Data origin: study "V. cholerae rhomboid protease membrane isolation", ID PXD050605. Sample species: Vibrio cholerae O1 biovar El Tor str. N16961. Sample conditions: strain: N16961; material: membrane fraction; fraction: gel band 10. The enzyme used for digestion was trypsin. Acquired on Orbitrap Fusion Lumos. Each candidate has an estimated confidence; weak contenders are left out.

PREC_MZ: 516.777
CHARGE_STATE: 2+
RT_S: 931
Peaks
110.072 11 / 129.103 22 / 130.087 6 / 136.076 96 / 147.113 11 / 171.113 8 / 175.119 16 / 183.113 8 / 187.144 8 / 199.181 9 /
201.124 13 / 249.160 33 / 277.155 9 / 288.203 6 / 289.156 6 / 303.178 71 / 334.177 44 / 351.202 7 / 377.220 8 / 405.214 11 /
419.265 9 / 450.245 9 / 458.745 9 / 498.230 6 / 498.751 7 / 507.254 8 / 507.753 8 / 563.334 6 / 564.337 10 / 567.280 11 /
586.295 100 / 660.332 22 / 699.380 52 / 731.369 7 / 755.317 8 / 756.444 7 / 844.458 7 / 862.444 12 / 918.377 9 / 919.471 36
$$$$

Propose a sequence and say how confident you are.
LGYIAPDQR, probability 99%

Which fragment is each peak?
175.119 [y1]; 303.178 [y2]; 586.295 [y5]; 699.380 [y6]; 862.444 [y7]; 919.471 [y8]; 171.113 [b2]; 334.177 [b3]; 498.230 [y4-NH3]; 249.160 [internal YI-CO]; 277.155 [internal YI]; 405.214 [internal GYIA]; 136.076 [Imm-Y]

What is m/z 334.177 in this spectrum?
m/z 334.177 is due to b3, that is, the first 3 residues (LGY), charge 1+.

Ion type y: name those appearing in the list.
y1, y2, y5, y6, y7 and y8.